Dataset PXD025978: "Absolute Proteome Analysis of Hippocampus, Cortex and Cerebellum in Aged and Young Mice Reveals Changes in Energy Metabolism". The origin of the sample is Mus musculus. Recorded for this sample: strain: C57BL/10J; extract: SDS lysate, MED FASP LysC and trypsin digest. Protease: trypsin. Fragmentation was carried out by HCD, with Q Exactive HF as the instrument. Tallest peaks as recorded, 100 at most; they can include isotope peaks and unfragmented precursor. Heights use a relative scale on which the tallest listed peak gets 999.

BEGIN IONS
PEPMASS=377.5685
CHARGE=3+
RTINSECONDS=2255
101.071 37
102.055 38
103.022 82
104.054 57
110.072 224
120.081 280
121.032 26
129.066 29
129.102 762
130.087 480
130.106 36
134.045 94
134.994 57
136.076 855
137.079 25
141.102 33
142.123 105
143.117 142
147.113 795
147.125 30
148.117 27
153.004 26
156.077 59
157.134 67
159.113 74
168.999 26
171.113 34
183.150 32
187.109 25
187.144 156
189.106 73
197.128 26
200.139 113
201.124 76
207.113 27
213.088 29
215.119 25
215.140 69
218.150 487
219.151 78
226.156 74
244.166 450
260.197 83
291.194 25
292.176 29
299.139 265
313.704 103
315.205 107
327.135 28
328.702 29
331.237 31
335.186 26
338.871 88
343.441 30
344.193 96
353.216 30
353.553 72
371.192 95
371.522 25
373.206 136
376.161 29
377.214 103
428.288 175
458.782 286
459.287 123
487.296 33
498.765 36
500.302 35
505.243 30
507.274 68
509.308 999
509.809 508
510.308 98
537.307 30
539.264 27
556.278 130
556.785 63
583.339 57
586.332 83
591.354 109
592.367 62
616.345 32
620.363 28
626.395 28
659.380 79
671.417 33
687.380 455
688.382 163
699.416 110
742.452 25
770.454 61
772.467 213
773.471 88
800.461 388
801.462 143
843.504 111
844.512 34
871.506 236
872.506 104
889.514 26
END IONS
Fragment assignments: 509.308 -> y(10)^2, 147.113 -> y(1), 129.102 -> y(1)-H2O, 509.809 -> y(10)^2 13C, 218.150 -> y(2), 130.087 -> y(1)-NH3, 244.166 -> a(3), 800.461 -> b(8), 458.782 -> y(9)^2, 772.467 -> a(8), 187.144 -> a(2), 801.462 -> b(8) 13C, 459.287 -> y(9)^2 13C, 200.139 -> y(2)-H2O, 510.308 -> y(10)^2 13C2, 773.471 -> a(8) 13C, 219.151 -> y(2) 13C, 201.124 -> y(2)-NH3, 215.140 -> b(2), 130.106 -> y(1)-H2O 13C, 500.302 -> y(10)-H2O^2, 331.237 -> y(3), 148.117 -> y(1) 13C, 197.128 -> b(2)-H2O
Rank 1: ITGRLTSAIAK, probability 99%
Molecular formula: C49H91N15O15; Monoisotopic mass: 1129.6819 Da; Precursor mass error: +1.6 ppm; Explained intensity: 50%; Backbone bonds with an ion: 5 of 10; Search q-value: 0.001; Protein: Cullin-associated NEDD8-dissociated protein 1 (Cand1, Q6ZQ38); Location: 134-144